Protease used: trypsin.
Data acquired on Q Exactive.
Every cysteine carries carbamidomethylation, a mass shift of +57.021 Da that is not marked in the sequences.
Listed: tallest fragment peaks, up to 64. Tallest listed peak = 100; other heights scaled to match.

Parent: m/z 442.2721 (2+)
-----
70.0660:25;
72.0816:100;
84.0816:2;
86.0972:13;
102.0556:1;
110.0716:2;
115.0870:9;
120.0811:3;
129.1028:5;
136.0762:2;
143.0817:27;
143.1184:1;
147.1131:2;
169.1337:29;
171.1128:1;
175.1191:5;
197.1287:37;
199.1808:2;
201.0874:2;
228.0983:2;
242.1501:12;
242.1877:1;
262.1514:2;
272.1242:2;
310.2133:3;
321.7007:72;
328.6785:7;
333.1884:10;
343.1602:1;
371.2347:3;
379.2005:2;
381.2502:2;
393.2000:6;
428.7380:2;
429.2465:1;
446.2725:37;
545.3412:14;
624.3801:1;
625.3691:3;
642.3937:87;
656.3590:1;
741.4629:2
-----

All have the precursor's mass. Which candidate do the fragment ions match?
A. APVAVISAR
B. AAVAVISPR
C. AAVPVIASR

Option C.

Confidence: 99%
Interpreted peaks: immonium P 70.07, immonium V 72.08, immonium L/I 86.10, a2 115.09, b2 143.08, int. AV-CO 143.12, int. VP-CO 169.13, int. AV 171.11, y1 175.12, int. VP 197.13, b3 242.15, y2 262.15, int. PVI 310.21, y6²⁺ 321.70, y3 333.19, y7²⁺ 371.23, int. PVIA 381.25, y4-NH3 429.25, y4 446.27, y5 545.34, y6-H2O 624.38, y6-NH3 625.37, y6 642.39, y7 741.46